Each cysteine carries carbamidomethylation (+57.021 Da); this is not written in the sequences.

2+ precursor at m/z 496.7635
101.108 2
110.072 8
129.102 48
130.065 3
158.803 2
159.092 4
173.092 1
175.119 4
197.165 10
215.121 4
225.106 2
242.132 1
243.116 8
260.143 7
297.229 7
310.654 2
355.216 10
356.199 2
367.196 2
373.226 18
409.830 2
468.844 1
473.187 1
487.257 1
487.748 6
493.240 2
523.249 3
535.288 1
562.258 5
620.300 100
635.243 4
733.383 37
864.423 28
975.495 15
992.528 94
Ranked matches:
  KMLPSSSSR, probability 0.99
Modified residues: none; Chemical formula: C40H73N13O14S; Calculated monoisotopic mass: 991.5121 Da; Matched intensity: 50%; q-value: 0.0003; From protein: Uncharacterized protein NKAPD1 (NKAPD1, Q6ZUT1); Residues: 50-58; Taxon: Homo sapiens; Measured neutral mass: 991.512 Da; Residues the ladder does not order: none
Fragment matches:
101.108 2 a1
110.072 8 unassigned
129.102 48 unassigned
130.065 3 unassigned
158.803 2 unassigned
159.092 4 unassigned
173.092 1 unassigned
175.119 4 y1
197.165 10 unassigned
215.121 4 unassigned
225.106 2 unassigned
242.132 1 b2-18
243.116 8 b2-17
260.143 7 b2
297.229 7 unassigned
310.654 2 y6^2+
355.216 10 b3-18
356.199 2 b3-17
367.196 2 y7^2+
373.226 18 b3
409.830 2 unassigned
468.844 1 unassigned
473.187 1 unassigned
487.257 1 unassigned
487.748 6 unassigned
493.240 2 unassigned
523.249 3 y5
535.288 1 unassigned
562.258 5 unassigned
620.300 100 y6
635.243 4 unassigned
733.383 37 y7
864.423 28 y8
975.495 15 unassigned
992.528 94 unassigned

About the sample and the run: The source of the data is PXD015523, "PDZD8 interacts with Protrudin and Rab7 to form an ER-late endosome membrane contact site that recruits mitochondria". Sample from Homo sapiens. Recorded for this sample: strain: HCT116; material: cells; treatment: DSP crosslinking; extract: immunoprecipitation, on-bead tryptic digest. Protein cleavage by trypsin. MS instrument: Q Exactive Plus. Note that fragments of known charge are reported as if singly charged.